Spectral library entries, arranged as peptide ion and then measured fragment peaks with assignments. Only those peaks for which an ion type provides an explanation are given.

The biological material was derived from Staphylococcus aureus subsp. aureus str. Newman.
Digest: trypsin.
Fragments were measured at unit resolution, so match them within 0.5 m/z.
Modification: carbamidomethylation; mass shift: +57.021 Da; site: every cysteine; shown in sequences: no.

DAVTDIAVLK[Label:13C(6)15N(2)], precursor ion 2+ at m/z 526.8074
767.5=1000[y7] 517.8=360[prec-H2O^2] 866.6=322[y8] 433.8=180[y8^2] 666.5=158[y6]
187.0=146[b2] 286.1=142[b3] 387.3=84[b4] 785.4=65[b8] 551.5=59[y5]
438.4=57[y4] 367.3=50[y3] 615.3=46[b6] 898.5=36[b9] 369.3=25[b4-H2O]
597.3=22[b6-H2O] 880.6=14[b9-H2O]
Match confidence: very strong, 99%